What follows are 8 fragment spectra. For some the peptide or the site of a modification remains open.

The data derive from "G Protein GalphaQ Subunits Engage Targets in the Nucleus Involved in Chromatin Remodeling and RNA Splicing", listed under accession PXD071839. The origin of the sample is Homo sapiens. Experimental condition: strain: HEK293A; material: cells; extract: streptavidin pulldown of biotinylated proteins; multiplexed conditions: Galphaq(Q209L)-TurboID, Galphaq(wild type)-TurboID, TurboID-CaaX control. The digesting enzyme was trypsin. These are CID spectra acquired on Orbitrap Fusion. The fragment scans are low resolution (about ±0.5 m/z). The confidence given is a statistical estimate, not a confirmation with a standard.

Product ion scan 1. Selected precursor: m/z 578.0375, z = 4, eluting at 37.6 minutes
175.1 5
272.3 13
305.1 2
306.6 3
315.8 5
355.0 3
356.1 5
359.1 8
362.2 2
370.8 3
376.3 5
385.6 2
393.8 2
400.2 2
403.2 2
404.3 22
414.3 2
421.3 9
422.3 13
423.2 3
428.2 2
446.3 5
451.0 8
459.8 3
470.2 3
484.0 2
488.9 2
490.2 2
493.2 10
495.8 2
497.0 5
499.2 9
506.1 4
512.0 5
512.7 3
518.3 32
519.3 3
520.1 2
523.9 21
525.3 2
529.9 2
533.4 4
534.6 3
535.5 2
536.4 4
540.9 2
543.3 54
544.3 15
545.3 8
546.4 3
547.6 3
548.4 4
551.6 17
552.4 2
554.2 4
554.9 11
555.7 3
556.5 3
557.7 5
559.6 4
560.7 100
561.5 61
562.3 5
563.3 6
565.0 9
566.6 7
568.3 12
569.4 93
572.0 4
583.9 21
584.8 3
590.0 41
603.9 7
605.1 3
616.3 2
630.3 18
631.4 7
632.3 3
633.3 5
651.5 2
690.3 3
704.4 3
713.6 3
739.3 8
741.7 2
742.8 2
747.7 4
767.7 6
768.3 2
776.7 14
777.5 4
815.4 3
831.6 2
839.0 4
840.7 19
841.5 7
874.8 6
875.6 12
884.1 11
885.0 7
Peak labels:
ion	m/z
y1 +R	175.1
y3 +PS	359.1
y4 +S	446.3
y5 +P	543.3
y5^2+	272.3
y6 +S	630.3
y8 +GQ	815.4
y11^2+ +SGS	523.9
b12^3+	499.2
b13^2+ +G	776.7
b13^3+	518.3
b14^2+ +Q	840.7
b14^3+	560.7
b15^2+ +S	884.1
b15^3+	590.0
y5 M+1	544.3
y6 M+1	631.4
Top hit: (tmtpro)-QSLGHGQH(cam)GSGSGQSPSPSR
ID confidence: 45%
Other contenders: (tmtpro)-QSLGH(cam)GQHGSGSGQSPSPSR 20%

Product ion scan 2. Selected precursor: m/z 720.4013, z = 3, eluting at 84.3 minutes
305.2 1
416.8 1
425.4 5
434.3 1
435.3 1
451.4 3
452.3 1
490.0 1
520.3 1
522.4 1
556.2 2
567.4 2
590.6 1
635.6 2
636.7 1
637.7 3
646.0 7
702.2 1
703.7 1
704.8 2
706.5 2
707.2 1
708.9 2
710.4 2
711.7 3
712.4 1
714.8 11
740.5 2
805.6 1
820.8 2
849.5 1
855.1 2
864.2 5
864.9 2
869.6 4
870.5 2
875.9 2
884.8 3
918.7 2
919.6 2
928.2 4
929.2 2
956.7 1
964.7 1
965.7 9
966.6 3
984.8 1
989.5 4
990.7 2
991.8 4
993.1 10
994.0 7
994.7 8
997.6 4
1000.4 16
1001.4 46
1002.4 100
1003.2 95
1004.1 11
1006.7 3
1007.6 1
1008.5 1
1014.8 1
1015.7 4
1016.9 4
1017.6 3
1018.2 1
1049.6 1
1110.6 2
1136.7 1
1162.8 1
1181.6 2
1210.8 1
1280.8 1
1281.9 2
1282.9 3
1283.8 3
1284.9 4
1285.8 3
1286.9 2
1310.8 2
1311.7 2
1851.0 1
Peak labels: none
Top hit: no peptide assigned

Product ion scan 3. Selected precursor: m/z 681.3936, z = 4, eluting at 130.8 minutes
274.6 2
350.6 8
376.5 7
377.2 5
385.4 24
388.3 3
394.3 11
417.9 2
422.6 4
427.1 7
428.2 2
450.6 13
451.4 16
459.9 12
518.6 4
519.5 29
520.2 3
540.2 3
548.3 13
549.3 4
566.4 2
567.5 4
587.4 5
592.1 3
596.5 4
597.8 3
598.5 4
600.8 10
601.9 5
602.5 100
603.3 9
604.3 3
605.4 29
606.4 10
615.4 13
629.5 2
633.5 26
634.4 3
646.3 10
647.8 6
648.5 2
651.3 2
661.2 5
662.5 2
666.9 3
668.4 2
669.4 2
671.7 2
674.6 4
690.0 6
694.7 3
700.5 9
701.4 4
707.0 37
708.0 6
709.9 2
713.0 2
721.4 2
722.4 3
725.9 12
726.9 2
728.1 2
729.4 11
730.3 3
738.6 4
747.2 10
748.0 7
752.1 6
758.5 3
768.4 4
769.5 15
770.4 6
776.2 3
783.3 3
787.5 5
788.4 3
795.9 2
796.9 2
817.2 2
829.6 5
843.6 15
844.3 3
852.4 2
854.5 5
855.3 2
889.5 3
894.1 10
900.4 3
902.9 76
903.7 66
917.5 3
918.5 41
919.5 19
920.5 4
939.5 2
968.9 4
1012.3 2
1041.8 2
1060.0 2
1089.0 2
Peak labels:
ion	m/z
y1 +K(tmtpro)	451.4
y2 +P	548.3
y3 +G	605.4
y4^2+ +K(tmtpro)	519.5
y6^2+ +N(deam)L	633.5
y11^2+	902.9
y11^3+	602.5
y12^3+ +M	646.3
b4	700.5
b5 +S	787.5
b5^2+	394.3
b6 +M	918.5
b6^2+	459.9
b9^2+ +PDV	615.4
b11^2+ +DL	729.4
b13^2+ +N(deam)L	843.6
y11-H2O^2+	894.1
b5-H2O	769.5
y14-H2O^3+ or b14^3+	707.0
y2 M+1	549.3
y3 M+1	606.4
b4 M+1	701.4
b5 M+1	788.4
b6 M+1	919.5
Top hit: (tmtpro)-APNISMPDVDLN(deam)LK(tmtpro)GPK(tmtpro)
ID confidence: 95%

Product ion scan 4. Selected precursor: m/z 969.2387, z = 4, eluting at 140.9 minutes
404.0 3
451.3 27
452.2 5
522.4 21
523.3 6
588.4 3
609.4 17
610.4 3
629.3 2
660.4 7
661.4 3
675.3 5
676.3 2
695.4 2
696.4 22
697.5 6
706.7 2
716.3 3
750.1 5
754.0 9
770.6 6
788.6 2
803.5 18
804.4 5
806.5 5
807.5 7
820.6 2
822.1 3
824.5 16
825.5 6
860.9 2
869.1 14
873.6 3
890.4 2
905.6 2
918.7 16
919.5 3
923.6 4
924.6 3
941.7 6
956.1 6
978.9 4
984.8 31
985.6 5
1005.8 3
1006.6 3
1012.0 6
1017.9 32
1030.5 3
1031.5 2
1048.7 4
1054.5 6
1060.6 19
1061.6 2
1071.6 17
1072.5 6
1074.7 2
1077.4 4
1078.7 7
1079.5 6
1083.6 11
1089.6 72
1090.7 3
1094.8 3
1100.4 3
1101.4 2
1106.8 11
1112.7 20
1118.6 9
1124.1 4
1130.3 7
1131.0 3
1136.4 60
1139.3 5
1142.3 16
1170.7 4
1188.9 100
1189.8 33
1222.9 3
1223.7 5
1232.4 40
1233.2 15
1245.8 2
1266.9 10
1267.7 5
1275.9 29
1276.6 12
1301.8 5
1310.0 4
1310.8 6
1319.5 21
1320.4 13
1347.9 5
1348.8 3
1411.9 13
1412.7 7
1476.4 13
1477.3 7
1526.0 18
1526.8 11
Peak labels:
ion	m/z
y1 +K(tmtpro)	451.3
y2 +A	522.4
y3 +S	609.4
y4 +S	696.4
y5 +Q	824.5
y6 +V	923.6
y26^3+	1071.6
b15^2+	1074.7
b17^2+ +EV	1188.9
b18^2+ +S	1232.4
b19^2+ +S	1275.9
b20^2+ +S	1319.5
b24^2+	1526.0
y5-H2O	806.5
y5-NH3	807.5
b19-H2O^2+	1266.9
b22^2+ or y11	1411.9
b23^2+ or y24-H2O^2+	1476.4
y1 M+1	452.2
y2 M+1	523.3
y3 M+1	610.4
y4 M+1	697.5
y5 M+1	825.5
y6 M+1	924.6
Top hit: (tmtpro)-DIEN(deam)QYETQITQIEHEVSSSGQEVQSSAK(tmtpro)
ID confidence: 55%
Other contenders: (tmtpro)-DIENQ(deam)YETQITQIEHEVSSSGQEVQSSAK(tmtpro) 20%; (tmtpro)-DIENQYETQ(deam)ITQIEHEVSSSGQEVQSSAK(tmtpro) 10%; (tmtpro)-DIENQYETQITQ(deam)IEHEVSSSGQEVQSSAK(tmtpro) 5%

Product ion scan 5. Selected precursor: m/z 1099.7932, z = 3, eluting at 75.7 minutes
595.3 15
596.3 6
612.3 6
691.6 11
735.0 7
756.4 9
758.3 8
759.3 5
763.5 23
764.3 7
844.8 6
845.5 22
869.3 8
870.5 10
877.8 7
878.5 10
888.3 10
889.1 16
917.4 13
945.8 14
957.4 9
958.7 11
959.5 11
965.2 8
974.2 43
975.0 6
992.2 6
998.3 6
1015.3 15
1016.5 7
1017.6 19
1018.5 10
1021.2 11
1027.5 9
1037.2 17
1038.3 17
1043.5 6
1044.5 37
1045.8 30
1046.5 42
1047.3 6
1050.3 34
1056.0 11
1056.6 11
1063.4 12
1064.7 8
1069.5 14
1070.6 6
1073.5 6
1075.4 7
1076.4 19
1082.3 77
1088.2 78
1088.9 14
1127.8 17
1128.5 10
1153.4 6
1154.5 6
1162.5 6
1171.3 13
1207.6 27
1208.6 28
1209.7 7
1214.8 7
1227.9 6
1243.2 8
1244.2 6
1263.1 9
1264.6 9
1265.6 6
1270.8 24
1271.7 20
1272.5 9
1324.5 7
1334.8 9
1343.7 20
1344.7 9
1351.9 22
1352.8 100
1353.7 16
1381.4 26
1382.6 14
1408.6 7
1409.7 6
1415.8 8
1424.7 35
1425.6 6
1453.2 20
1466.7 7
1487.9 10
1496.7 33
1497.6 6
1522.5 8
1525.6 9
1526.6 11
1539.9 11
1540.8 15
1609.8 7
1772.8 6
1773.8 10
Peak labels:
ion	m/z
y8	595.3
y9 +Y	758.3
y10 +S	845.5
y14	1153.4
y17 +GGG	1324.5
y18^2+ +G	691.6
y19^2+ +S	735.0
y20 +G	1525.6
y20^2+	763.5
y21^2+ +Y	844.8
y22^2+ +S	888.3
y24^2+ +GG	945.8
y25^2+ +G	974.2
y26^2+ +S	1017.6
y28^2+ +YG	1127.8
y29^2+ +S	1171.3
y30^2+ +S	1214.8
y31^2+ +G	1243.2
y34^2+ +GSG	1343.7
b3 +(tmtpro)-GSY	612.3
b5 +GS	756.4
b7 +GG	870.5
b8 +S	957.4
b10 +SY	1207.6
b11 +G	1264.6
b13 +SG	1408.6
b15 +GG	1522.5
b16 +S	1609.8
b17 +Y	1772.8
b28^2+	1270.8
b34^2+	1539.9
y27-H2O^2+	1037.2
b9 or b22^2+	1044.5
y8 M+1	596.3
y14 M+1	1154.5
b11 M+1	1265.6
b13 M+1	1409.7
Top hit: (tmtpro)-GSYGSGGSSYGSGGGSYGSGGGGGGHGSYGSGSSSGG
ID confidence: 99%

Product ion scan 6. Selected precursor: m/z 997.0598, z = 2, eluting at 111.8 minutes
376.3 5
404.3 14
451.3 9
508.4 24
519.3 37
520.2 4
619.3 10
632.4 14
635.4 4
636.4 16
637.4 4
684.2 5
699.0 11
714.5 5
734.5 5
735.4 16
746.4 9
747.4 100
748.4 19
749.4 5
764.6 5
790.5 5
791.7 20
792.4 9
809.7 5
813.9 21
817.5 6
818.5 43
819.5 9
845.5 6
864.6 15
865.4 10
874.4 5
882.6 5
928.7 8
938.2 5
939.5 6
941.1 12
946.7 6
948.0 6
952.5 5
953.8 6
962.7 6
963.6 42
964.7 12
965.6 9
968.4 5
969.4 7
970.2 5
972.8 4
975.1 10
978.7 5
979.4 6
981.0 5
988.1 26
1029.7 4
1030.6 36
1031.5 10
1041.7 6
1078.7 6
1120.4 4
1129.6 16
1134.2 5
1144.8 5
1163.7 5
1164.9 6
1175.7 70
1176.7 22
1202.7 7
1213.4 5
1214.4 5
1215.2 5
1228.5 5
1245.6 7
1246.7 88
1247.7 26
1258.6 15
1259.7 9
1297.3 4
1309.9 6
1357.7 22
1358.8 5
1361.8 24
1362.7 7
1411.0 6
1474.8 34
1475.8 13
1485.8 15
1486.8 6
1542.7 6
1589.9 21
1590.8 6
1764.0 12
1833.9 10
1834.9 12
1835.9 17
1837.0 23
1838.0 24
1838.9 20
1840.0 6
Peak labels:
ion	m/z
y1 +K(tmtpro)	451.3
y2 +G	508.4
y3 +Q	636.4
y4 +V	735.4
y5 +E	864.6
y6 +V	963.6
y7 +D	1078.7
y8 +P	1175.7
y9 +A	1246.7
y10 +N(deam)	1361.8
y11 +I	1474.8
y12 +D	1589.9
b1 +(tmtpro)-V	404.3
b2 +D	519.3
b3 +I	632.4
b4 +N(deam)	747.4
b5 +A	818.5
b7 +PD	1030.6
b8 +V	1129.6
b9 +E	1258.6
b10 +V	1357.7
b11 +Q	1485.8
b12 +G	1542.7
y3-NH3	619.3
a1	376.3
a5	790.5
prec-H2O^2+	988.1
b2 M+1	520.2
y3 M+1	637.4
b4 M+1	748.4
b5 M+1	819.5
y6 M+1	964.7
b7 M+1	1031.5
y8 M+1	1176.7
y9 M+1	1247.7
b9 M+1	1259.7
b10 M+1	1358.8
y10 M+1	1362.7
y11 M+1	1475.8
b11 M+1	1486.8
y12 M+1	1590.8
Top hit: (tmtpro)-VDIN(deam)APDVEVQGK(tmtpro)
ID confidence: 99%

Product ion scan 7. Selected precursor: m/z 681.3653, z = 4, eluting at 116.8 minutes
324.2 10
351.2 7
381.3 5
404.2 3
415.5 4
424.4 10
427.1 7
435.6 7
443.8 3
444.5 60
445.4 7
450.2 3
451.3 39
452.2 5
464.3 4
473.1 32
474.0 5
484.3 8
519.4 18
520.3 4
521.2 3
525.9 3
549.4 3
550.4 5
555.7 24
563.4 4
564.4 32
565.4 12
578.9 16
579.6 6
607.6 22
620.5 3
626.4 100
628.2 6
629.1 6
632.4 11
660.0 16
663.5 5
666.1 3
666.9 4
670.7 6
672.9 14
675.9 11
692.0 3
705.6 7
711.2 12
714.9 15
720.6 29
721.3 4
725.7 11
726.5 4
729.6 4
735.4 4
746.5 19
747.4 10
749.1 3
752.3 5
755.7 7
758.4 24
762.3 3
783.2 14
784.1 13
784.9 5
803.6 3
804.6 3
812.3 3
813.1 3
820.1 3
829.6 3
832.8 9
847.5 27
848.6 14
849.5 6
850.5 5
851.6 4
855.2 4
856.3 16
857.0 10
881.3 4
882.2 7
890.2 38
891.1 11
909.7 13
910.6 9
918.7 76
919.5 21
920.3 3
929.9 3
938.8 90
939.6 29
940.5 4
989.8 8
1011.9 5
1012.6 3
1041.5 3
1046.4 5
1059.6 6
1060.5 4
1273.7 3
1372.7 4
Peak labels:
ion	m/z
y1 +K(tmtpro)	451.3
y2 +L	564.4
y4^2+ +WH	444.5
y7^2+ +GPD	578.9
y8^2+ +H(cam)	675.9
y9^2+ +V	725.7
y10^2+ +D	783.2
y11^2+ +V	832.8
y11^3+	555.7
y12^2+ +D	890.2
y13^2+ +P	938.8
y13^3+	626.4
y14^3+ +T	660.0
b1 +(tmtpro)-V	404.2
b2 +D	519.4
b3 +I	632.4
b4 +N	746.5
b5 +T	847.5
b5^2+	424.4
b6^2+ +P	473.1
b7 +D	1059.6
b9 +VD	1273.7
b10 +V	1372.7
b14^2+	918.7
b16^3+ +WH	720.6
b17^3+ +L	758.4
y1 M+1	452.2
b2 M+1	520.3
y2 M+1	565.4
b4 M+1	747.4
b5 M+1	848.6
b7 M+1	1060.5
Top hit: (tmtpro)-VDINTPDVDVH(cam)GPDWHLK(tmtpro)
ID confidence: 60%
Other contenders: (tmtpro)-VDINTPDVDVHGPD(cam)WHLK(tmtpro) 10%

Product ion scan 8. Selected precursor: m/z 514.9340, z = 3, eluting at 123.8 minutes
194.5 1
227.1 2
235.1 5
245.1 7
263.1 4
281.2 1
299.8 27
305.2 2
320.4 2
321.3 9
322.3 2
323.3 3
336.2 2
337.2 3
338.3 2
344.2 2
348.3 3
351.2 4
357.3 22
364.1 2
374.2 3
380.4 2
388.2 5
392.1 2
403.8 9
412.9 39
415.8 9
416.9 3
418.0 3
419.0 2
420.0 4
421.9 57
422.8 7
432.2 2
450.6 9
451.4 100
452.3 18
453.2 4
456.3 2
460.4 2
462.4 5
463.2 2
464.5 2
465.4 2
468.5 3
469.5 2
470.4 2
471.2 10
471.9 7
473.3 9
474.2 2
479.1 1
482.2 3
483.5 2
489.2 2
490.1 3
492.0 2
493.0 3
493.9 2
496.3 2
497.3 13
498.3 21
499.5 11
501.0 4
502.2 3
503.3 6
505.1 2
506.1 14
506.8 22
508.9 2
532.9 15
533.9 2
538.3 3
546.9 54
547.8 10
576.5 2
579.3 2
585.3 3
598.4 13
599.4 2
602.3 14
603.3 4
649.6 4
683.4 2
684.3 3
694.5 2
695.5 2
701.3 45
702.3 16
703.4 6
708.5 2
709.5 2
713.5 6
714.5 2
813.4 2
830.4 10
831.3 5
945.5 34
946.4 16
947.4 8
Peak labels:
ion	m/z
y1 +K(tmtpro)	451.4
y2 +F	598.4
y2^2+	299.8
y3 +D	713.5
y3^2+	357.3
y4^2+ +E	421.9
b3 +NMQ	374.2
b4 +D	489.2
b5 +L	602.3
b6 +V	701.3
b6^2+	351.2
b7 +E	830.4
b7^2+	415.8
b8 +D	945.5
b8^2+	473.3
b9^2+ +F	546.9
y5^2+ or b4-H2O	471.2
y1 M+1	452.3
y2 M+1	599.4
b5 M+1	603.3
b6 M+1	702.3
y3 M+1	714.5
b7 M+1	831.3
b8 M+1	946.4
Top hit: NMQDLVEDFK(tmtpro)
ID confidence: 99%